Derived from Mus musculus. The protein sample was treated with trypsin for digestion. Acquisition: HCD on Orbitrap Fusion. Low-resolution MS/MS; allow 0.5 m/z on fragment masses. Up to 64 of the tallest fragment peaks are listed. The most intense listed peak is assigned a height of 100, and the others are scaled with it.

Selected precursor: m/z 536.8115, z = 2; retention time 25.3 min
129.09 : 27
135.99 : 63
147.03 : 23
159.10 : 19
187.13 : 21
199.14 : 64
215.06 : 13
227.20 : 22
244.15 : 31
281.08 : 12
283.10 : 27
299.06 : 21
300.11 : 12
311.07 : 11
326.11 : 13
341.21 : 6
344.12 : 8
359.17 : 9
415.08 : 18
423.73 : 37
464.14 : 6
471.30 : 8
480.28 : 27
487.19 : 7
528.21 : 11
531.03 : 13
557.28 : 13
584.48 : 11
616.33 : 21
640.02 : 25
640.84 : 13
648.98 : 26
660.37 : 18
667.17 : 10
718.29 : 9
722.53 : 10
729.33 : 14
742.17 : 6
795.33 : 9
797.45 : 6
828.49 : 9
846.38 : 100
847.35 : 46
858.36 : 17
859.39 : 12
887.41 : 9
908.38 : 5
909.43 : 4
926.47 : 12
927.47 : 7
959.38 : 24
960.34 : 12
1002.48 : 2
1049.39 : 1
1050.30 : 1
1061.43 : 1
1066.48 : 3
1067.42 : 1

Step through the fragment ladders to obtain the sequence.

A neutral mass of 1071.608 Da follows from the precursor at m/z 536.8115 with charge 2+.

For the y series, read from the C-terminus and start from water plus a proton (19.018):
y1 147.03: +128.01 = K/Q
y 531.03: +384.00 = residues left unassigned
y 660.37: +129.34 = E
y 846.38: +186.01 = W
y 959.38: +113.00 = L/I
Intact peptide (MH+) less the final y ion: 113.24 = L/I

From a start of one proton (1.007), the b ions read from the N-terminal end:
b2 227.20: +226.19 = a gap that could be E + P, or L/I + L/I
b 797.45: +570.25 = residues left unassigned
b 926.47: +129.02 = E
Whole peptide (MH+, less water) minus the last b ion: 128.14 = K/Q

Between the cleavages of b 797.45 and y 531.03, by the precursor mass: 254.86 = a gap that could be R + V

What the steps support is LLWE<254.86>E(K/Q); they leave the rest open. Mass does not tell L from I, so L stands for either.

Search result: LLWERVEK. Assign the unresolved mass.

Gap 254.86 -> RV (255.170)
The peptide's calculated mass is 1071.608 Da.

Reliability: confident
Labelled peaks:
- y1-H2O, 129.09
- y1, 147.03
- immonium W, 159.10
- a2, 199.14
- b2, 227.20
- y6^2+, 423.73
- y7-H2O^2+, 471.30
- y7^2+, 480.28
- y4, 531.03
- y5, 660.37
- b6, 797.45
- y6, 846.38
- y6 iso1, 847.35
- b7-H2O, 908.38
- b7, 926.47
- b7 iso1, 927.47
- y7, 959.38
- y7 iso1, 960.34